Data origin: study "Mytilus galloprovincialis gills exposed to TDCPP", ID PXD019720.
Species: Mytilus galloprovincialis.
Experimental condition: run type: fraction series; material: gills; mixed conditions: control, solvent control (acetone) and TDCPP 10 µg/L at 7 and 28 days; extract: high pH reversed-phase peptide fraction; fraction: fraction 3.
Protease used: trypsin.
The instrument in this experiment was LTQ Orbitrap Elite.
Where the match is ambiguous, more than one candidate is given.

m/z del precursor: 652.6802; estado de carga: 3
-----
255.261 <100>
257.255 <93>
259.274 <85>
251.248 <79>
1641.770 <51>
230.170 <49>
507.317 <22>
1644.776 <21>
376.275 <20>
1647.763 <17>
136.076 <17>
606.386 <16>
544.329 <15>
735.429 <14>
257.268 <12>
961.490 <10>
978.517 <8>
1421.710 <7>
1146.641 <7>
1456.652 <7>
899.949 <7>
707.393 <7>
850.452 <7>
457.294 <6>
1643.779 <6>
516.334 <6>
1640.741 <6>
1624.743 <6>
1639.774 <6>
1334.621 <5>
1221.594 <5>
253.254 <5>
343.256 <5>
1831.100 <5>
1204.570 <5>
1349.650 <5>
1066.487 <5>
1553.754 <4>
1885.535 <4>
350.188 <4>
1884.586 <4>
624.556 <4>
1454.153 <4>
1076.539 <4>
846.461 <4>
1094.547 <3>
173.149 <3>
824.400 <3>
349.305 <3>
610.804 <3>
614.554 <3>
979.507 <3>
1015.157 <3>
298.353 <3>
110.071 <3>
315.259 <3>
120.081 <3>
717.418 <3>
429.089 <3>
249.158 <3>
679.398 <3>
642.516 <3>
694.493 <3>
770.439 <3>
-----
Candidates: {"(+229.16)-LNSYRDQDEVMK(+229.16)": 0.99}
Mods: a TMT 6/10/11-plex tag on the N-terminus and a TMT 6/10/11-plex tag on K12
Molecular formula: C78[13C]8H140N20[15N]2O27S
Calculated mass: 1955.0188 Da
Mass error: -0.0 ppm
Bonds covered: 10 of 11
Measured neutral mass: 1955.019 Da
Order taken from the database: R5-D6
Assigned peaks: 230.17 intact tag, 507.32 y2, 376.28 y1, 136.08 imm Y, 606.39 y3, 544.33 b3, 735.43 y4, 961.49 b6-NH3, 978.52 b6, 707.39 b4, 850.45 y5, 457.29 b2, 516.33 a3, 1221.59 b8, 343.26 b1, 1204.57 b8-NH3, 846.46 b5-NH3, 315.26 a1, 717.42 y4-H2O, 679.40 a4